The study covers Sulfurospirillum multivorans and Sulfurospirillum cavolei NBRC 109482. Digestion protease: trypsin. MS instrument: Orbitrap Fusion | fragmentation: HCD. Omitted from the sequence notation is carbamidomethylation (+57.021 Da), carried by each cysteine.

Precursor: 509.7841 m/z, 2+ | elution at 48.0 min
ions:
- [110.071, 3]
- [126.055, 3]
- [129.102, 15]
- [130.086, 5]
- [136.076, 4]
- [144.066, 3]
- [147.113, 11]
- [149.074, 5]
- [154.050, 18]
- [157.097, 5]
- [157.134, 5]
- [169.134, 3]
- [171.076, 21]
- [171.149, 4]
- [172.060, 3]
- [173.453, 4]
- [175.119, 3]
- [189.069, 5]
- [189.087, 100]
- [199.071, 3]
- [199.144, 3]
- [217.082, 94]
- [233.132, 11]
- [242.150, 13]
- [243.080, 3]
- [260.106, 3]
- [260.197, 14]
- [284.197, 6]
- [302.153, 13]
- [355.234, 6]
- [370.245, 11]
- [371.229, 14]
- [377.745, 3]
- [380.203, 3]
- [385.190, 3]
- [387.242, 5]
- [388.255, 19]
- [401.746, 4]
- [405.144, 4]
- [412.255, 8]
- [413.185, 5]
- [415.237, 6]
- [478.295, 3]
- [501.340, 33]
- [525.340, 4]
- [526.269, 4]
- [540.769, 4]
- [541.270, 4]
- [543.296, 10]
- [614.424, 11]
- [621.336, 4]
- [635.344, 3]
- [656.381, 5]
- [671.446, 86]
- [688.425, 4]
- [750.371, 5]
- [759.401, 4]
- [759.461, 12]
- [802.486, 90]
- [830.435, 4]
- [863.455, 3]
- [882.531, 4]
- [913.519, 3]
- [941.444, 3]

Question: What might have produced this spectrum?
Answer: SEMGLIQLK
Estimated probability: 0.99

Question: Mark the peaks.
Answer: y1+ (147.113), y2+ (260.197), y3+ (388.255), y4+ (501.340), y5+ (614.424), y6+ (671.446), y7+ (802.486), y7++ (401.746), b2+ (217.082), b4+ (405.144), y1-H2O+ (129.102), y1-NH3+ (130.086), y3-H2O+ (370.245), y3-NH3+ (371.229), y8-H2O+ (913.519), b2-H2O+ (199.071), a2+ (189.087), internal-MG (189.069), internal-IQ (242.150), internal-GLI (284.197), internal-MGL (302.153), internal-LIQ (355.234), internal-GLIQ (412.255), internal-MGLI (415.237)

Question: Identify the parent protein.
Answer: histidine kinase (cheA, A0AA86AL82, Sulfurospirillum multivorans), residues 385 to 393.

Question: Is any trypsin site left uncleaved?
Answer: Zero.